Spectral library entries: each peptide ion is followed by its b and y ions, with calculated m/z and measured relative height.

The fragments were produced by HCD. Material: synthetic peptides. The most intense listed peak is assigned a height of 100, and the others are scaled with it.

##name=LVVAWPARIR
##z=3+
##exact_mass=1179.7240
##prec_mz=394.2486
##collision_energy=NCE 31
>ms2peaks
175.119 | 31 [y1]
213.160 | 36 [b2]
288.203 | 21 [y2]
306.701 | 16 [y5++]
399.740 | 21 [y6++]
435.259 | 31 [y7++]
484.793 | 100 [y8++]
534.327 | 24 [y9++]
612.394 | 22 [y5]
666.397 | 16 [b6]
798.473 | 3 [y6]
869.510 | 2 [y7]

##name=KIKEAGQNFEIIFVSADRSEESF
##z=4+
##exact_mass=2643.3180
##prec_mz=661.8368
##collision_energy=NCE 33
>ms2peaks
166.086 | 100 [y1]
242.186 | 8 [b2]
253.118 | 45 [y2]
370.281 | 3 [b3]
435.246 | 4 [b8++]
499.324 | 2 [b4]
508.780 | 7 [b9++]
570.361 | 4 [b5]
573.301 | 42 [b10++]
627.382 | 1 [b6]
629.843 | 56 [b11++]
686.385 | 27 [b12++]
754.337 | 4 [y6]
759.919 | 12 [b13++]
809.454 | 1 [b14++]
869.364 | 9 [y7]
940.401 | 10 [y8]
1016.552 | 3 [b9]
1027.433 | 33 [y9]
1126.501 | 9 [y10]
1145.595 | 6 [b10]
1196.611 | 2 [b21++]
1258.679 | 5 [b11]
1273.570 | 3 [y11]
1371.763 | 1 [b12]

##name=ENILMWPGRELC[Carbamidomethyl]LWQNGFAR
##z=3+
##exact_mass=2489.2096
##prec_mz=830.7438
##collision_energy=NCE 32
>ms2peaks
175.119 | 9 [y1]
244.093 | 63 [b2]
246.156 | 1 [y2]
357.177 | 45 [b3]
450.246 | 21 [y4]
470.261 | 12 [b4]
564.289 | 10 [y5]
601.301 | 7 [b5]
692.347 | 12 [y6]
775.388 | 1 [y12++]
787.381 | 4 [b6]
803.899 | 6 [y13++]
852.425 | 100 [y14++]
878.427 | 14 [y7]
945.465 | 81 [y15++]
991.511 | 7 [y8]
1010.985 | 61 [y16++]
1067.527 | 46 [y17++]
1124.069 | 9 [y18++]
1151.542 | 6 [y9]

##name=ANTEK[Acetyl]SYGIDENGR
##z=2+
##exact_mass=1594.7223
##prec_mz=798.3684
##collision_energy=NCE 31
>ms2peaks
175.119 | 3 [y1]
186.087 | 16 [b2]
232.140 | 6 [y2]
287.135 | 11 [b3]
346.183 | 10 [y3]
416.178 | 5 [b4]
475.226 | 23 [y4]
586.283 | 3 [b5]
590.253 | 32 [y5]
590.783 | 4 [y10++]
655.305 | 4 [y11++]
673.315 | 2 [b6]
703.337 | 12 [y6]
760.358 | 68 [y7]
923.422 | 50 [y8]
1010.454 | 100 [y9]
1180.559 | 47 [y10]
1309.602 | 14 [y11]
1410.650 | 6 [y12]

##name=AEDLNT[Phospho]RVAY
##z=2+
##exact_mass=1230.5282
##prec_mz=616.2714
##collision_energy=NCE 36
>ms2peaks
182.081 | 88 [y1]
201.087 | 100 [b2]
253.118 | 38 [y2]
316.114 | 95 [b3]
429.198 | 5 [b4]
508.288 | 25 [y4]
803.345 | 5 [y6]
880.356 | 24 [b7]
979.424 | 9 [b8]
1031.456 | 19 [y8]
1050.462 | 4 [b9]

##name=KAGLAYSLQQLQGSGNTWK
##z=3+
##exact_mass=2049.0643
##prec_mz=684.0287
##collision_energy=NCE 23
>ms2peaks
147.113 | 5 [y1]
333.192 | 6 [y2]
402.734 | 2 [b8++]
434.240 | 4 [y3]
439.212 | 12 [y8++]
441.282 | 10 [b5]
466.764 | 14 [b9++]
495.754 | 12 [y9++]
530.793 | 39 [b10++]
548.283 | 3 [y4]
559.783 | 6 [y10++]
587.335 | 27 [b11++]
604.345 | 17 [b6]
605.304 | 13 [y5]
623.812 | 7 [y11++]
651.364 | 14 [b12++]
679.875 | 7 [b13++]
691.377 | 14 [b7]
692.336 | 17 [y6]
723.391 | 2 [b14++]
723.870 | 5 [y13++]
749.358 | 100 [y7]
804.461 | 23 [b8]
877.416 | 66 [y8]
932.520 | 25 [b9]
952.487 | 1 [b18++]
990.500 | 27 [y9]
1060.579 | 27 [b10]
1118.559 | 11 [y10]
1173.663 | 12 [b11]
1246.617 | 1 [y11]